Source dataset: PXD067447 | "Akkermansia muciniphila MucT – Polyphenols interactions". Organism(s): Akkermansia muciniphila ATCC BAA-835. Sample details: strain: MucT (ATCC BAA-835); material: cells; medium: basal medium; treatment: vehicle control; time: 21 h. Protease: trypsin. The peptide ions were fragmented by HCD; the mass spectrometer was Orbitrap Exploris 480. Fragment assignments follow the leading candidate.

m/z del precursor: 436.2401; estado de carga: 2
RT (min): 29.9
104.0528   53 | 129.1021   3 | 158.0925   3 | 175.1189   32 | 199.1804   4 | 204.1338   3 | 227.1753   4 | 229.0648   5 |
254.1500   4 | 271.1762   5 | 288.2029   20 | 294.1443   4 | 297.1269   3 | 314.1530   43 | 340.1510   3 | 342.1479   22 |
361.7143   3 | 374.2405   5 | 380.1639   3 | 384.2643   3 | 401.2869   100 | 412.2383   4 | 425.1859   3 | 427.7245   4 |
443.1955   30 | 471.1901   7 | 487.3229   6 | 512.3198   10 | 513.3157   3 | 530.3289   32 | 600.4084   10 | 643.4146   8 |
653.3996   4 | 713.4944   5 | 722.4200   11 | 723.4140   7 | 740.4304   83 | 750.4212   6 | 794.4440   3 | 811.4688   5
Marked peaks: 401.2869 y3+; 740.4304 y6+; 104.0528 immonium M; 314.1530 a3+; 530.3289 y4+; 175.1189 y1+; 443.1955 a4+; 342.1479 b3+; 288.2029 y2+; 722.4200 y6-H2O+; 512.3198 y4-H2O+; 643.4146 y5+; 471.1901 b4+; 271.1762 y2-NH3+; 229.0648 b2+; 427.7245 p-NH3++; 199.1804 LL-CO internal; 227.1753 LL internal; 158.0925 y1-NH3+; 384.2643 y3-NH3+; 340.1510 N[Ammonia-loss]LE internal; 361.7143 y6-H2O++
Rank 1: MN[Ammonia-loss]LELLR
Estimated probability: 75%
Next best: another sequence or form (confidence 25%)
Measured neutral mass: 870.466 Da